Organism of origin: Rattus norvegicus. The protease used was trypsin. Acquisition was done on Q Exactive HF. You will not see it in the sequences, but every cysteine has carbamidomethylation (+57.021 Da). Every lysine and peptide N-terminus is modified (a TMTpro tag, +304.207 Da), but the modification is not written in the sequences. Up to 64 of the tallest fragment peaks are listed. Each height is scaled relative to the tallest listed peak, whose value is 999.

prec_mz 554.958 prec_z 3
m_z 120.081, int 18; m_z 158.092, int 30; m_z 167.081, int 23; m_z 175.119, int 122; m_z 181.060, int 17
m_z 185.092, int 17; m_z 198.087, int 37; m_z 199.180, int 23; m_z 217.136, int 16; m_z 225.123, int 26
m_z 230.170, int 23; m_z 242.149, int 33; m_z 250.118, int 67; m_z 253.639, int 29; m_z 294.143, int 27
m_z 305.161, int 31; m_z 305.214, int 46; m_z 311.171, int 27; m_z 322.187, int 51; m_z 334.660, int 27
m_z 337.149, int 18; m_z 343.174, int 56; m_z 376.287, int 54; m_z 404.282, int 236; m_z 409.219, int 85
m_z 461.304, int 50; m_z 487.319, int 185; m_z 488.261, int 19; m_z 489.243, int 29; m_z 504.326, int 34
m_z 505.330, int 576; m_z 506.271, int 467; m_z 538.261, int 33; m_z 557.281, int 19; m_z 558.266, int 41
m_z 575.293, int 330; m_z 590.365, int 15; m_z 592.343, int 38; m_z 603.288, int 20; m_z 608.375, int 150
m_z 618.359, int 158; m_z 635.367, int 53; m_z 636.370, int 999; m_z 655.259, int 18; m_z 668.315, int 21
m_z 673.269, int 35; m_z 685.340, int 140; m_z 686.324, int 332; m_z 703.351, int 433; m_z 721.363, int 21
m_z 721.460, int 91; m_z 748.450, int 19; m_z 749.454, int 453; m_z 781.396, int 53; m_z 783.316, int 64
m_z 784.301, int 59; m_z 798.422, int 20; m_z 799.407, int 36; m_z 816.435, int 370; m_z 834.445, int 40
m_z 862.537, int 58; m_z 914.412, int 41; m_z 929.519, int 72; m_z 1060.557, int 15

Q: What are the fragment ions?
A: 175.119 y1 | 322.187 y2 | 409.219 y3 | 506.271 y4 | 253.639 y4^2 | 673.269 y5 | 914.412 y7 | 404.282 b1 | 505.330 b2 | 636.370 b3 | 749.454 b4 | 862.537 b5 | 158.092 y1-NH3 | 305.161 y2-NH3 | 488.261 y4-H2O | 489.243 y4-NH3 | 575.293 y5-H3PO4 | 655.259 y5-H2O | 703.351 y6-H3PO4 | 783.316 y6-H2O | 784.301 y6-NH3 | 816.435 y7-H3PO4 | 929.519 y8-H3PO4 | 1060.557 y9-H3PO4 | 487.319 b2-H2O | 618.359 b3-H2O | 376.287 a1 | 608.375 a3 | 721.460 a4 | 167.081 int. PS-H2O | 185.092 int. PS | 242.149 int. LQ | 120.081 Imm-F | 305.214 whole tag

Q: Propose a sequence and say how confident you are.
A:
* VTMILQS[Phospho]PSFR [99%]

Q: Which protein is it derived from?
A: Beta-adducin (Add2, Q05764), residues 54 to 64.

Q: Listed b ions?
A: b1, b2, b3, b4 and b5.

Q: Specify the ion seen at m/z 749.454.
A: m/z 749.454 = b4; the first 4 residues (VTMI), charge 1+.